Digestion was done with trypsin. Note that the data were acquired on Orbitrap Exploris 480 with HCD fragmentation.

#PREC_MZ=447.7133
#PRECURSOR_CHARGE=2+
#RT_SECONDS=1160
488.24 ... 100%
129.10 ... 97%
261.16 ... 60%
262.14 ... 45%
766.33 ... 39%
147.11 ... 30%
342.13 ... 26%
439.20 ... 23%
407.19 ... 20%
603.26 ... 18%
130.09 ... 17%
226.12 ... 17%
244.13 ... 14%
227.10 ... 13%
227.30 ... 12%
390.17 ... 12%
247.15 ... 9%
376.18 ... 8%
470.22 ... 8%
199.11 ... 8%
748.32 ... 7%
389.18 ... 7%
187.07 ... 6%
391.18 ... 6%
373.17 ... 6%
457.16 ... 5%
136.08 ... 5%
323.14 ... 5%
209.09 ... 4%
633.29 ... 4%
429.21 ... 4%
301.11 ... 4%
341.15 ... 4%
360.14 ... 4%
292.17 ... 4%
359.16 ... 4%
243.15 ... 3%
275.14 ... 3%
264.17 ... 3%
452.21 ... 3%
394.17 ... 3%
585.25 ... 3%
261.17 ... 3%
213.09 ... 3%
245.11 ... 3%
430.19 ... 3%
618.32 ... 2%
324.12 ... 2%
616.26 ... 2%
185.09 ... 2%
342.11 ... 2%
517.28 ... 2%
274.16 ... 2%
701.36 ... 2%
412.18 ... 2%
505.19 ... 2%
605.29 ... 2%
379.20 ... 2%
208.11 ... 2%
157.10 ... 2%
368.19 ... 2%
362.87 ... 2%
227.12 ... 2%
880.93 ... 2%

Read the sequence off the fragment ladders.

The 2+ precursor at m/z 447.7133 corresponds to a neutral mass of 893.412 Da.

y ions: C-terminus first, starting mass water plus a proton (19.018):
y1 147.11: +128.09 = K
y2 262.14: +115.03 = D
y3 391.18: +129.04 = E
y4 488.24: +97.06 = P
y5 603.26: +115.02 = D
y6 766.33: +163.07 = Y
Delta (MH+ - last y): 128.09 = K

b series, N-terminal residue first, counted from a proton (1.007):
b2 292.17: +291.16 = perhaps K + Y (order unknown)
b3 407.19: +115.02 = D
b5 633.29: +226.10 = perhaps E + P (order unknown)
b6 748.32: +115.03 = D
MH+ less water exceeds the last b ion by 128.09, corresponding to K

The matched peptide is KYDPEDK, calculated mass 893.413 Da.

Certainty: 99%
Fragment assignments:
y1-H2O	129.10
y1-NH3	130.09
imm Y	136.08
y1	147.11
internal-DP-CO	185.09
internal-PE-CO	199.11
internal-PE-H2O	209.09
internal-DP	213.09
internal-PE	227.10
y2-H2O	244.13
y2-NH3	245.11
y2	262.14
a2	264.17
b2-H2O	274.16
b2-NH3	275.14
b2	292.17
internal-DPE-H2O	324.12
internal-DPE	342.13
y3-H2O	373.17
a3	379.20
b3-H2O	389.18
b3-NH3	390.17
y3	391.18
b3	407.19
precursor-NH3^2	439.20
internal-DPED	457.16
y4-H2O	470.22
y4	488.24
internal-YDPE	505.19
y5-H2O	585.25
y5	603.26
a5	605.29
b5-NH3	616.26
b5	633.29
b6	748.32
y6	766.33